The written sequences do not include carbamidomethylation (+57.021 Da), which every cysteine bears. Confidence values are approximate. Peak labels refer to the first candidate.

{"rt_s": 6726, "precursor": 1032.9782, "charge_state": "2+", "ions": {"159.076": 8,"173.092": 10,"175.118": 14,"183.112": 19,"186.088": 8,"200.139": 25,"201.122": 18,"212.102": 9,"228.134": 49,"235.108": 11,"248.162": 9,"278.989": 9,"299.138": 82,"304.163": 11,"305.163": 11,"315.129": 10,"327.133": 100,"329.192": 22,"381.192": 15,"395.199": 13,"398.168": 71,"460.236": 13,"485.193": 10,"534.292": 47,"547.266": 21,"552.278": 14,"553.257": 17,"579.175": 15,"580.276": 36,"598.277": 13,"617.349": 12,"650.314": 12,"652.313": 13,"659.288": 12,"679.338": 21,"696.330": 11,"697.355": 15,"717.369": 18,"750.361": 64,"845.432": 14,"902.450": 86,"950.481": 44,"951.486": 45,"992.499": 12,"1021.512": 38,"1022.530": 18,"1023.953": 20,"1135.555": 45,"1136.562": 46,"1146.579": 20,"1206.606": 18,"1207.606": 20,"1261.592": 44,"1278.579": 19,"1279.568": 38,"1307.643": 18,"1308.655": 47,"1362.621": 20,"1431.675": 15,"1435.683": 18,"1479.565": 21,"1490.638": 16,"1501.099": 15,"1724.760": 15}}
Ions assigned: 175.118 = y1, 186.088 = int. GGA, 200.139 = a2, 228.134 = b2, 329.192 = y3, 460.236 = y4, 547.266 = y5, 552.278 = b5-H2O, 553.257 = b5-NH3, 717.369 = y7, 845.432 = y9, 902.450 = y10, 1146.579 = y12, 1261.592 = y13, 1431.675 = y15-CH4SO, 1724.760 = y17
Suggested sequence: QVINDSM[Oxidation]DIMGGAGISMGPR
Match confidence: almost certain
Formula: C83H141N25O30S3 | Precursor error: -1.0 ppm | Bonds covered: 11 of 19 | Protein: Acyl-coenzyme A dehydrogenase (Bd2174, Q6ML47)
Probable co-eluting peptide: YYAVTVANDGTVTMATGATANATVTDANTTK/3 at m/z 1031.83, with 248.162 = y2, 327.133 = b2, 398.168 = b3, 534.292 = y5, 697.355 = b6, 750.361 = y7, 950.481 = y9, 1021.512 = y10, 1135.555 = y11, 1307.643 = y13

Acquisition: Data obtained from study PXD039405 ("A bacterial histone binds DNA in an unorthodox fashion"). The sample: organism: Bdellovibrio bacteriovorus; material: cells; extract: whole cell extract; method: Q Exactive, HCD, 120 min gradient. The protease used was trypsin. The peptide ions were fragmented by HCD.